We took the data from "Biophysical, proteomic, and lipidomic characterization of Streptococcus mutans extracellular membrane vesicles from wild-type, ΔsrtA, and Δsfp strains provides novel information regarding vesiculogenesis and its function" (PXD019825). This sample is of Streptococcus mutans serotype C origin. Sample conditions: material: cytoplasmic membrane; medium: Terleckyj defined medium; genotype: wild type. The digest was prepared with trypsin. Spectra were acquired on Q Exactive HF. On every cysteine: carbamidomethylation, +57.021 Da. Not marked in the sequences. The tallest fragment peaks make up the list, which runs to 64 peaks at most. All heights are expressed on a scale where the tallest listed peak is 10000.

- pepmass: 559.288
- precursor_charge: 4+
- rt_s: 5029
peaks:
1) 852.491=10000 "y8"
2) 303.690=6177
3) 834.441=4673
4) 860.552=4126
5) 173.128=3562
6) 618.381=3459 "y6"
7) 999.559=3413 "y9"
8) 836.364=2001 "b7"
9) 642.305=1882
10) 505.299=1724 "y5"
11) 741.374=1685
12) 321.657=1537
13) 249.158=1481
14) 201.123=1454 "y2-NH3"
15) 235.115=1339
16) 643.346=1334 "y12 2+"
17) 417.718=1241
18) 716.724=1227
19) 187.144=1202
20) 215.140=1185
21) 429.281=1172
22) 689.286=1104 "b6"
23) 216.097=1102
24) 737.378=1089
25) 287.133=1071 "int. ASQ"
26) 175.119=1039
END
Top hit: MDKAENFIASQFPHISLSAK
Confidence: 90%
PTMs: none | Molecular formula: C100H156N26O30S | Monoisotopic mass: 2233.1201 Da | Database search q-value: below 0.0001 | Source protein: GTPase HflX (hflX, A0AAX1K311) | Residues: 320-339 | Organism: Streptococcus mutans | Order not fixed by the main ion series: M1-N6, A9-Q11, P13-H14, S16-K20